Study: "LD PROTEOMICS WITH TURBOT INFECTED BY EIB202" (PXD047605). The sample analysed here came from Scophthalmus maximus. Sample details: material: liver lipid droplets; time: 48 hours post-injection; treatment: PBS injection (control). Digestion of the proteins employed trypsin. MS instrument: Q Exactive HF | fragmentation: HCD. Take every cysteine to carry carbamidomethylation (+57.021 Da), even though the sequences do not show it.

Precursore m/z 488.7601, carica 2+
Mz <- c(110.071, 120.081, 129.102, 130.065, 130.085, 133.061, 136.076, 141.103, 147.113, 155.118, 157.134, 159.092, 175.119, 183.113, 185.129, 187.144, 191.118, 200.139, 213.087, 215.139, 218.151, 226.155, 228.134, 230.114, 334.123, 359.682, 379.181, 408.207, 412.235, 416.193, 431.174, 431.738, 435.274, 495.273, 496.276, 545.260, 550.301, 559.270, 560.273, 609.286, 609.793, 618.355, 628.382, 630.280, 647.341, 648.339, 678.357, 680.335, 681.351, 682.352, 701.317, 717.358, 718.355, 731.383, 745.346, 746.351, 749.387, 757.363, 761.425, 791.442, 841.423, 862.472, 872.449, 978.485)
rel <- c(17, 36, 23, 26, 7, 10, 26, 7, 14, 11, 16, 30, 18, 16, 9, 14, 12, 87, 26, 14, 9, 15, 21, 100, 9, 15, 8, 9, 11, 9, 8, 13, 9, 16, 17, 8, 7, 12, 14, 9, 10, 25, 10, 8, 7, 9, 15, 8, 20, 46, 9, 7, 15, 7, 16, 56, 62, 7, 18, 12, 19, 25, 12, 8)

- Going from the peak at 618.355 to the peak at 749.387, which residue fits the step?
  Subtraction gives 131.032, which matches the residue mass of methionine (M) (131.040).

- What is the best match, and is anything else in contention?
  NLMTDALAK
Conf.: very strong, 99%

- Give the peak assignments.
  147.11 = y1, 218.15 = y2, 618.36 = y6, 749.39 = y7, 862.47 = y8, 431.74 = y8(2+), 228.13 = b2, 129.10 = y1-H2O, 130.09 = y1-NH3, 731.38 = y7-H2O, 200.14 = a2

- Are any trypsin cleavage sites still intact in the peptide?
  Zero missed sites.

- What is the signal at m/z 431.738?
  m/z 431.738 corresponds to y8(2+), i.e. the last 8 residues (LMTDALAK), charge 2+.